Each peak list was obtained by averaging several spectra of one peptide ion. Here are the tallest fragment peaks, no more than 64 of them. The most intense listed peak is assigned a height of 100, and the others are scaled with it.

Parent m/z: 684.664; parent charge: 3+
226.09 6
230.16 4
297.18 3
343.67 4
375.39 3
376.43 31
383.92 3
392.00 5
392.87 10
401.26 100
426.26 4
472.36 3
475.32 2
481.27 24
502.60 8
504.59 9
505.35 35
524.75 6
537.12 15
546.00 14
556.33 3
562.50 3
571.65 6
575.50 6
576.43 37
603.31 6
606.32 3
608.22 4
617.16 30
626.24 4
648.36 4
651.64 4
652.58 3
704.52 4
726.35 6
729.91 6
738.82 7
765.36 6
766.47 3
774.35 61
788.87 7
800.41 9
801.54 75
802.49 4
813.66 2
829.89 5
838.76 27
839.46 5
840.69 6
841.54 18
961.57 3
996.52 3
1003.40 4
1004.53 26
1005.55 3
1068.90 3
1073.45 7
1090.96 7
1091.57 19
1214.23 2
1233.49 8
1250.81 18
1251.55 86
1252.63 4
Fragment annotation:
m/z 401.26: y5++
m/z 1251.55: b8+
m/z 801.54: y5+
m/z 774.35: b11++
m/z 576.43: y3+
m/z 505.35: y2+
m/z 376.43: y1+
m/z 838.76: b12++ or y12-H2O++
m/z 1004.53: b6+
m/z 481.27: y6++
m/z 1091.57: b7+
m/z 841.54: b5+
m/z 502.60: b6++
m/z 765.36: b11-H2O++
m/z 726.35: b4+
m/z 524.75: y7++
m/z 729.91: b10-H2O++
m/z 829.89: b12-H2O++
m/z 1252.63: b8+ isotope
m/z 802.49: y5+ isotope
m/z 704.52: y4+
m/z 961.57: y6+
m/z 1005.55: b6+ isotope
m/z 472.36: y6-H2O++
m/z 606.32: y8++
ID: [+229.1629]-EGFYDYSC[+57.0215]PQAEK[+229.1629]
Confidence: 99%
Runners-up: none found
Modifications: a TMT 6/10/11-plex tag on the N-terminus, carbamidomethylation on C8 and a TMT 6/10/11-plex tag on K13
Elemental formula: C86[13C]8H136N18[15N]2O29S
Calculated monoisotopic mass: 2050.9712 Da
Share of listed intensity explained: 71%
Cleavages seen: 9 of 12
Residues whose order the peaks leave open: E1-Y4

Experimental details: Origin (species): Zea mays. Frag. method: CID. MS2 resolution: low (0.5 m/z tolerance).